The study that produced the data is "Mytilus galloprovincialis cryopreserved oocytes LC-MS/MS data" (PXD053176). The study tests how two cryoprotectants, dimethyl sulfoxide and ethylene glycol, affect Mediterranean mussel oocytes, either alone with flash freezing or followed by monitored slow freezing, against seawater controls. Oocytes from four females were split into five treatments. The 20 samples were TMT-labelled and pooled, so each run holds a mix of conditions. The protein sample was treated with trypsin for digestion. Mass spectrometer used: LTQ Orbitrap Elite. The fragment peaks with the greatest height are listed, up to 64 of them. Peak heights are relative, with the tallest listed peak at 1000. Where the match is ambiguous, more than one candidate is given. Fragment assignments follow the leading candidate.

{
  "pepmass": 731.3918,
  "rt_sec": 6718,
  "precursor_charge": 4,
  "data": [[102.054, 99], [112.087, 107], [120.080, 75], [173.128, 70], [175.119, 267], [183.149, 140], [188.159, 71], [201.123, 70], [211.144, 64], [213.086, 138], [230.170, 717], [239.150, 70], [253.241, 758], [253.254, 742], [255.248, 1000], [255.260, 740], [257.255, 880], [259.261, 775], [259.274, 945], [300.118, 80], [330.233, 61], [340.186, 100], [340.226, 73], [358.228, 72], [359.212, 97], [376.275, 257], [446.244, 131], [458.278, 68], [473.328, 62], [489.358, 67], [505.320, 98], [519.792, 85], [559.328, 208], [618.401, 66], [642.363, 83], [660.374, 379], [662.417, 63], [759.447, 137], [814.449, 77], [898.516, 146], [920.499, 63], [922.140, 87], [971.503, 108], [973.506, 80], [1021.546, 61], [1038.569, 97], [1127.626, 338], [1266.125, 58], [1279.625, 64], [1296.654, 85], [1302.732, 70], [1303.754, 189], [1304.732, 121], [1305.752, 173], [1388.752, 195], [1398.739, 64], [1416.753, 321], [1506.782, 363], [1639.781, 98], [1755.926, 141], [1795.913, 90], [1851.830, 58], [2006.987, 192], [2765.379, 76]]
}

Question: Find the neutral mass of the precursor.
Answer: With 1.00728 as the proton mass, (m/z − 1.00728) × 4 = 2921.538 Da.

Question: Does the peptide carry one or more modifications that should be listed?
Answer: Yes: a TMT 6/10/11-plex tag on the N-terminus and a TMT 6/10/11-plex tag on K20.

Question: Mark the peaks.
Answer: 175.119 (y1 +R); 340.226 (y3^2 +FK(+229.16)); 1038.569 (y6 +TEE); 519.792 (y6^2); 1296.654 (y8 +EE); 1506.782 (y10 +PL); 1795.913 (y13 +STT); 359.212 (b1 +(+229.16)-E); 446.244 (b2 +S); 559.328 (b3 +L); 660.374 (b4 +T); 759.447 (b5 +V); 458.278 (b6^2 +R); 1127.626 (b8 +PD); 1416.753 (b11 +STT); 1755.926 (b14 +PLE); 662.417 (y3-17); 920.499 (y5-17); 1021.546 (y6-17); 1279.625 (y8-17); 642.363 (b4-18); 898.516 (b6-17); 1398.739 (b11-18); 1388.752 (a11); 300.118 (internal PDS); 340.186 (internal PLE); 102.054 (E immonium); 112.087 (R-17 immonium); 120.080 (F immonium); 230.170 (cleaved tag)

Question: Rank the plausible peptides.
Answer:
1) (+229.16)-ESLTVRPDSTTPLEETEEFK(+229.16)R: 0.99